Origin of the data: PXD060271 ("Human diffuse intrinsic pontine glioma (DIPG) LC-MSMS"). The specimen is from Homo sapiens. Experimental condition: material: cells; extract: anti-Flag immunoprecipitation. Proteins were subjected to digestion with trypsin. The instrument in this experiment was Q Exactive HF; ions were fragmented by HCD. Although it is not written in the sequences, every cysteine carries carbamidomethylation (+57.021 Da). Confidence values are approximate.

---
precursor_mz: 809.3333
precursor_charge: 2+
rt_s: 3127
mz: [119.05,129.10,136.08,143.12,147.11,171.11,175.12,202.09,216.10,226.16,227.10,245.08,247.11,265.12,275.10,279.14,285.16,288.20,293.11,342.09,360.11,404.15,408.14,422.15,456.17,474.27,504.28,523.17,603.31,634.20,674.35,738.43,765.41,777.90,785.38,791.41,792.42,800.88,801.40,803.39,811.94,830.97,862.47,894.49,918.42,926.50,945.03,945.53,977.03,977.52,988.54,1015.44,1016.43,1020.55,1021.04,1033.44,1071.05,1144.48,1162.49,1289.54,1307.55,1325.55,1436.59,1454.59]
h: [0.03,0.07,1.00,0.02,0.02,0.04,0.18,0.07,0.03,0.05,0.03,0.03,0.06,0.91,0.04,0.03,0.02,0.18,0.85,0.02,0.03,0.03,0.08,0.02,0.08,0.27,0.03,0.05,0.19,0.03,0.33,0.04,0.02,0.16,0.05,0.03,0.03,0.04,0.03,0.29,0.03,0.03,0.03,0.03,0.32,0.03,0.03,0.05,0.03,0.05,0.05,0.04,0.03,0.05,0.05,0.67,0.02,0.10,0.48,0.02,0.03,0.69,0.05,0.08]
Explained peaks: 136.08 is Imm-Y | 265.12 is a2 | 293.11 is b2 | 1325.55 is y11 | 1033.44 is y9 | 1162.49 is y10 | 674.35 is y6 | 918.42 is y8 | 803.39 is y7 | 474.27 is y4 | 603.31 is y5 | 288.20 is y2 | 175.12 is y1 | 1144.48 is y10-H2O | 456.17 is b3 | 408.14 is internal YED | 1454.59 is y12 | 785.38 is y7-H2O | 1436.59 is y12-H2O | 523.17 is internal YEDD | 275.10 is b2-H2O | 1015.44 is y9-H2O | 360.11 is internal EDD | 1016.43 is y9-NH3 | 1307.55 is y11-H2O | 245.08 is internal ED | 404.15 is internal EYE-H2O | 422.15 is internal EYE | 342.09 is internal EDD-H2O
Top candidate: YEYEDDEAEGEIR
Estimated confidence: very high
Next best: -
Chemical formula: C68H96N16O30; Mass error: +2.6 ppm; Intensity explained: 84%; Bonds covered: 11 of 12; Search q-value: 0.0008; Taxon: Homo sapiens; Precursor neutral mass: 1616.652 Da